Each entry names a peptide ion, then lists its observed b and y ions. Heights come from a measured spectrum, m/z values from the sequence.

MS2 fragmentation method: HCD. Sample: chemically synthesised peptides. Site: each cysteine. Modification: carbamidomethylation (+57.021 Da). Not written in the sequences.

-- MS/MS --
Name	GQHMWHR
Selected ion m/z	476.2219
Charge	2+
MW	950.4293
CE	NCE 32
175.119 [55] "y1"
186.087 [13] "b2"
312.178 [25] "y2"
323.146 [38] "b3"
383.682 [69] "y5^2+"
454.187 [13] "b4"
498.257 [67] "y3"
629.298 [100] "y4"
640.266 [5] "b5"
766.357 [63] "y5"

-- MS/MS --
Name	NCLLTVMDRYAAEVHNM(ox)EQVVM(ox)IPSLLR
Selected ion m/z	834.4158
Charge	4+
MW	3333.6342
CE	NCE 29
175.119 [15] "y1"
275.081 [68] "b2"
288.203 [3] "y2"
293.190 [15] "y5^2+"
388.165 [50] "b3"
472.784 [6] "y8^2+"
488.319 [4] "y4"
501.249 [6] "b4"
585.372 [100] "y5"
698.456 [20] "y6"
704.839 [7] "b12^2+"
721.992 [4] "b18^3+"
764.678 [10] "b19^3+"
769.361 [5] "b13^2+"
845.491 [37] "y7"
878.766 [5] "y22^3+"
911.789 [10] "y23^3+"
944.560 [24] "y8"
945.471 [27] "y24^3+"
983.166 [34] "y25^3+"
999.511 [14] "y17^2+"
1020.861 [42] "y26^3+"
1146.514 [21] "b19^2+"
1196.048 [18] "b20^2+"
1319.100 [8] "b22^2+"

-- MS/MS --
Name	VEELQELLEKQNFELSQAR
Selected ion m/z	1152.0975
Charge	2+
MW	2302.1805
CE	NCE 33
175.119 [16] "y1"
229.118 [44] "b2"
246.156 [10] "y2"
358.161 [75] "b3"
374.215 [12] "y3"
461.247 [35] "y4"
471.245 [31] "b4"
574.331 [38] "y5"
599.304 [19] "b5"
610.823 [6] "y10^2+"
675.344 [2] "y11^2+"
703.373 [26] "y6"
728.346 [51] "b6"
731.886 [4] "y12^2+"
788.428 [14] "y13^2+"
841.430 [36] "b7"
850.442 [25] "y7"
852.949 [16] "y14^2+"
916.979 [19] "y15^2+"
954.514 [15] "b8"
964.485 [65] "y8"
965.494 [17] "b16^2+"
973.521 [34] "y16^2+"
1029.523 [8] "b17^2+"
1038.042 [26] "y17^2+"
1083.557 [10] "b9"
1092.543 [97] "y9"
1102.563 [10] "y18^2+"
1211.652 [1] "b10"
1220.638 [100] "y10"
1339.710 [9] "b11"
1349.681 [96] "y11"
1453.753 [5] "b12"
1462.765 [66] "y12"
1575.849 [33] "y13"
1704.891 [17] "y14"
1832.950 [6] "y15"

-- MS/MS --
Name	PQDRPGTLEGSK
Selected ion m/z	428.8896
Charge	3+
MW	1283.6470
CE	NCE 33
147.113 [27] "y1"
226.119 [10] "b2"
234.145 [13] "y2"
249.127 [5] "b4^2+"
291.166 [27] "y3"
341.146 [4] "b3"
376.688 [7] "b7^2+"
394.711 [4] "y8^2+"
420.209 [10] "y4"
433.230 [9] "b8^2+"
472.762 [17] "y9^2+"
497.247 [4] "b4"
497.751 [12] "b9^2+"
526.262 [10] "b10^2+"
530.275 [40] "y10^2+"
533.293 [6] "y5"
569.778 [3] "b11^2+"
594.299 [100] "b5"
594.304 [100] "y11^2+"
634.341 [2] "y6"
651.321 [1] "b6"
691.362 [2] "y7"
752.369 [6] "b7"
788.415 [10] "y8"
865.453 [4] "b8"
1051.517 [5] "b10"

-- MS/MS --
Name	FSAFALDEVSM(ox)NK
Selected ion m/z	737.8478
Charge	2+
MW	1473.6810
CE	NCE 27
147.113 [26] "y1"
235.108 [24] "b2"
261.156 [14] "y2"
306.145 [47] "b3"
408.191 [13] "y3"
453.213 [13] "b4"
495.223 [49] "y4"
524.250 [18] "b5"
585.279 [10] "y10^2+"
594.292 [23] "y5"
620.798 [7] "y11^2+"
637.334 [17] "b6"
723.334 [37] "y6"
951.445 [98] "y8"
1022.482 [100] "y9"
1169.551 [46] "y10"
1240.588 [26] "y11"
1327.620 [9] "y12"

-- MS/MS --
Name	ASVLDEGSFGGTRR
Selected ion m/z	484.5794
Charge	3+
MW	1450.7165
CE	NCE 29
159.076 [7] "b2"
175.119 [3] "y1"
258.145 [4] "b3"
273.659 [1] "y5^2+"
347.193 [1] "y6^2+"
371.229 [1] "b4"
390.709 [1] "y7^2+"
419.220 [16] "y8^2+"
483.741 [43] "y9^2+"
489.289 [1] "y4"
541.255 [73] "y10^2+"
546.311 [1] "y5"
597.797 [100] "y11^2+"
639.310 [1] "b13^2+"
647.331 [38] "y12^2+"
690.847 [16] "y13^2+"
693.379 [1] "y6"
837.433 [1] "y8"
1020.463 [1] "b11"

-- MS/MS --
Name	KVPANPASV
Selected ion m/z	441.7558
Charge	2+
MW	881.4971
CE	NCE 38
118.086 [44] "y1"
198.634 [1] "b4^2+"
205.118 [68] "y2"
228.171 [11] "b2"
255.655 [7] "b5^2+"
276.155 [3] "y3"
304.182 [5] "b6^2+"
325.223 [4] "b3"
373.208 [16] "y4"
396.261 [18] "b4"
487.251 [1] "y5"
510.303 [100] "b5"
607.356 [1] "b6"
655.341 [1] "y7"
678.393 [4] "b7"
765.425 [1] "b8"

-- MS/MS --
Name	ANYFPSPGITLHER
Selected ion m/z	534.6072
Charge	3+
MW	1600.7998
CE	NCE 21
175.119 [1] "y1"
186.087 [17] "b2"
304.162 [1] "y2"
328.180 [1] "y5^2+"
349.151 [17] "b3"
441.220 [1] "y3"
461.759 [17] "y8^2+"
496.219 [5] "b4"
505.275 [4] "y9^2+"
553.801 [100] "y10^2+"
554.305 [53] "y4"
627.336 [36] "y11^2+"
655.352 [2] "y5"
708.867 [20] "y12^2+"
714.351 [1] "b13^2+"
765.889 [1] "y13^2+"
768.436 [1] "y6"
825.458 [1] "y7"
834.378 [1] "b8"
922.510 [4] "y8"
1009.543 [1] "y9"
1106.595 [2] "y10"

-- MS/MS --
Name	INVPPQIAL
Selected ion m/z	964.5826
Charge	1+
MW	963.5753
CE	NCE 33
203.139 [3] "y2"
228.134 [12] "b2"
327.203 [4] "b3"
541.334 [8] "y5"
638.387 [100] "y6"
762.451 [4] "b7"

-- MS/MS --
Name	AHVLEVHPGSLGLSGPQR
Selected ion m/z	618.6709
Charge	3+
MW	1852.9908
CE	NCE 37
175.119 [21] "y1"
209.103 [84] "b2"
308.172 [32] "b3"
421.256 [5] "b4"
457.252 [9] "y4"
534.793 [14] "y11^2+"
544.284 [19] "y5"
550.298 [18] "b5"
603.323 [11] "y12^2+"
649.367 [14] "b6"
657.368 [6] "y6"
714.389 [34] "y7"
773.920 [5] "y15^2+"
786.426 [5] "b7"
823.455 [7] "y16^2+"
827.473 [11] "y8"
914.505 [16] "y9"
971.527 [29] "y10"
1068.580 [100] "y11"
1205.639 [9] "y12"

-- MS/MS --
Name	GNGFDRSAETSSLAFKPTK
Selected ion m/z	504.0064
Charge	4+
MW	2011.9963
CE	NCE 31
147.113 [50] "y1"
172.072 [34] "b2"
229.093 [6] "b3"
248.160 [8] "y2"
310.692 [6] "y5^2+"
345.213 [74] "y3"
346.211 [25] "y6^2+"
402.753 [17] "y7^2+"
446.269 [33] "y8^2+"
473.308 [22] "y4"
489.785 [42] "y9^2+"
508.279 [13] "y14^3+"
540.308 [53] "y10^2+"
546.621 [46] "y15^3+"
595.644 [15] "y16^3+"
604.830 [19] "y11^2+"
614.651 [44] "y17^3+"
620.377 [53] "y5"
691.414 [100] "y6"
804.498 [20] "y7"
891.530 [22] "y8"
978.562 [11] "y9"